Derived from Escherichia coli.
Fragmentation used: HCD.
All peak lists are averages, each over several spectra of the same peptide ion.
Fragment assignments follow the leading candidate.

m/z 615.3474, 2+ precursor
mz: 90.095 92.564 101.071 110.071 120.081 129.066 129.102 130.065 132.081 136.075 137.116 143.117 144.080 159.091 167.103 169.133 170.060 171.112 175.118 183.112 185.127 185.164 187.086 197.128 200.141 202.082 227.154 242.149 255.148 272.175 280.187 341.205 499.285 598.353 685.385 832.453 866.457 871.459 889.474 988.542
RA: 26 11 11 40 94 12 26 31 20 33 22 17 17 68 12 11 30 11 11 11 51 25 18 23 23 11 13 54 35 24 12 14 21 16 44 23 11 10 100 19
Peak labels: 889.474 y8 | 120.081 Imm-F | 242.149 b3 | 185.127 y1 | 685.385 y6 | 832.453 y7 | 499.285 y4 | 988.542 y9 | 143.117 internal GL-CO | 598.353 y5 | 129.066 b2 | 202.082 internal SN | 101.071 a2 | 171.112 internal GL | 871.459 y8-H2O
Peptide: AGLVGFSVSNLR[Label:13C(6)15N(4)] (almost certain)
PTMs: a heavy SILAC label on R12
Explained intensity: 47%
Backbone bonds with an ion: 8 of 11
From protein: Phosphoribosylformylglycinamidine synthase (purL, P15254)
Organism: Escherichia coli
Order taken from the database: A1-G2, S9-L11